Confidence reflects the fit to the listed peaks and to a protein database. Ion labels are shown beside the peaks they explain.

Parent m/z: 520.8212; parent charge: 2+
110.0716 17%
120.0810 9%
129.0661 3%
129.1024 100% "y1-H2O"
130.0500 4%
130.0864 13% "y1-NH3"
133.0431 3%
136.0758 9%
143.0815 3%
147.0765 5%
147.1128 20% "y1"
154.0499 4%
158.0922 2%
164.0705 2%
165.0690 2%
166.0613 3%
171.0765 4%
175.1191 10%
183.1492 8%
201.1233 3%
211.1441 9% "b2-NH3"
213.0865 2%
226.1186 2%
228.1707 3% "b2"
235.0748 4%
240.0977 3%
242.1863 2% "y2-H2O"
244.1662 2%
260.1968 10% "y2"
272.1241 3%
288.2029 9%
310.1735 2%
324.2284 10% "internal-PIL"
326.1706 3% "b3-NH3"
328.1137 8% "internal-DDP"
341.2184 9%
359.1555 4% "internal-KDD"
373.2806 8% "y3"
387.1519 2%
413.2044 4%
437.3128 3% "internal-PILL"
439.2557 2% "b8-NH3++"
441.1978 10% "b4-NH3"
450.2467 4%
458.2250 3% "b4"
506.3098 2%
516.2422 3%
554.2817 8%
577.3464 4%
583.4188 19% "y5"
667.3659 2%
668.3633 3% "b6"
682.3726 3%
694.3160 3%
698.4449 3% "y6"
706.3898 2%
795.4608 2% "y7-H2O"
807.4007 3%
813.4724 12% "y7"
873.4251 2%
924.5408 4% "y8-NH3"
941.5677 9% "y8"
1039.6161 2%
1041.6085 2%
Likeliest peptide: VKDDPILLK, uncertain / VKDDPLLLK, uncertain
The sequence fits with Ile and with Leu.
Neutral mass: 1039.628 Da

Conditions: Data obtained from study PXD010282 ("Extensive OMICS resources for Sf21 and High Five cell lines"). Organisms in this study: Spodoptera frugiperda and Trichoplusia ni. Recorded for this sample: strain: Sf21; material: cells; extract: tryptic peptides, high pH reversed-phase prefractionated; method: MaxQuant Andromeda peak list, HCD FTMS. The protease used was trypsin. The software merged each recognised isotope cluster into one peak at charge 1.